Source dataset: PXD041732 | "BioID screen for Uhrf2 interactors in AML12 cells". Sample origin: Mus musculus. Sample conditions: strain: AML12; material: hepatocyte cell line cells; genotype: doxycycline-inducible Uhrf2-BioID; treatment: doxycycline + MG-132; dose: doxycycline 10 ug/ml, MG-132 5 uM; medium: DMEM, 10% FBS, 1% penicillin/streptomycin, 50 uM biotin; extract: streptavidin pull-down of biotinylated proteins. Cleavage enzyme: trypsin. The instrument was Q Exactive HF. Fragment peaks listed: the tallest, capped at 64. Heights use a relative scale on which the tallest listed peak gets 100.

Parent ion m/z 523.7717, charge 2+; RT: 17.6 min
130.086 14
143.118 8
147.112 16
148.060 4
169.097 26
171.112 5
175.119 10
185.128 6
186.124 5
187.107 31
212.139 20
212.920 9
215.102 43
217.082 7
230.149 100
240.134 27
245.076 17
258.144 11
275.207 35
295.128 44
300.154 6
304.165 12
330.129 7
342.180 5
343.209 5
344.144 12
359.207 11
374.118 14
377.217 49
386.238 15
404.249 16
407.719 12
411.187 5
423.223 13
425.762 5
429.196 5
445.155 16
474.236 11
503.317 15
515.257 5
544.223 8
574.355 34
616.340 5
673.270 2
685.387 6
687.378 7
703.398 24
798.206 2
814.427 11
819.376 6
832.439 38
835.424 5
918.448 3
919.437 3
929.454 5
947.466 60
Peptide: VDEEAVEKK
Chance of being right: 99%
Modified residues: none
Mass error: -0.3 ppm
Intensity explained: 71%
Bonds covered: 8 of 8
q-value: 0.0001
Protein's organism: Mus musculus
Neutral mass: 1045.529 Da
Order taken from the database: none
Interpreted peaks:
147.112: y1
275.207: y2
404.249: y3
503.317: y4
574.355: y5
703.398: y6
832.439: y7
947.466: y8
474.236: y8 2+
215.102: b2
344.144: b3
544.223: b5
130.086: y1-NH3
386.238: y3-H2O
685.387: y6-H2O
814.427: y7-H2O
407.719: y7-H2O 2+
929.454: y8-H2O
187.107: a2
515.257: precursor-NH3 2+
143.118: internal AV-CO
171.112: internal AV
217.082: internal DE-CO
230.149: internal EK-CO
240.134: internal EK-H2O
245.076: internal DE
258.144: internal EK
300.154: internal EAV
330.129: internal EEA
374.118: internal DEE
429.196: internal EEAV
445.155: internal DEEA